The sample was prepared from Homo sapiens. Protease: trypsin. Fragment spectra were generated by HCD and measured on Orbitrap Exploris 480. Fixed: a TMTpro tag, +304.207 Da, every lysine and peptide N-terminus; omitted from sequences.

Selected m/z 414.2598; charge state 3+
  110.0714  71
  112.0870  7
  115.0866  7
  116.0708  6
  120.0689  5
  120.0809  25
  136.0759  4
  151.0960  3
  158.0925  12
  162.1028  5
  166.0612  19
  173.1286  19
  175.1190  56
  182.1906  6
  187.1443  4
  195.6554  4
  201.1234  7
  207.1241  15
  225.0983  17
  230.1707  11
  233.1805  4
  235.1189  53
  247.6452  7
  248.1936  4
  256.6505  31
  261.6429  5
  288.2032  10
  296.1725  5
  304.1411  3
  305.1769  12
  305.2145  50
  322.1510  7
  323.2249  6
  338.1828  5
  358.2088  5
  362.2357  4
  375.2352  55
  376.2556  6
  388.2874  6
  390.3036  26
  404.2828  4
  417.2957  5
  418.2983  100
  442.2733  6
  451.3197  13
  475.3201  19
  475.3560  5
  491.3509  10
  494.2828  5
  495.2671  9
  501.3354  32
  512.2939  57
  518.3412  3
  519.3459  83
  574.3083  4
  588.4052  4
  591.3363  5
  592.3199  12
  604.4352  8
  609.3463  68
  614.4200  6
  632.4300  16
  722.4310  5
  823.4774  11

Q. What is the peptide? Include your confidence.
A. LTLPHSIR [0.99]

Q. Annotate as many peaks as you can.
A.
y1 175.1190
y2 288.2032
y3 375.2352
y4 512.2939
y4++ 256.6505
y5 609.3463
y5++ 305.1769
y6 722.4310
y7 823.4774
b1 418.2983
b2 519.3459
b3 632.4300
y1-NH3 158.0925
y3-NH3 358.2088
y4-H2O 494.2828
y4-NH3 495.2671
y4-H2O++ 247.6452
y5-H2O 591.3363
y5-NH3 592.3199
y5-H2O++ 296.1725
b2-H2O 501.3354
b3-H2O 614.4200
a1 390.3036
a2 491.3509
a3 604.4352
internal SI-CO 173.1286
internal SI 201.1234
internal PH-CO 207.1241
internal HS 225.0983
internal PH 235.1189
internal PHS-H2O 304.1411
internal PHS 322.1510
internal HSI 338.1828
Imm-H 110.0714
Imm-R-NH3 112.0870
tag ion 305.2145

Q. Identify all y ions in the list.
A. y1, y2, y3, y4, y5, y6 and y7.

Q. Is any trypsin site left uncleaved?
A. It has none.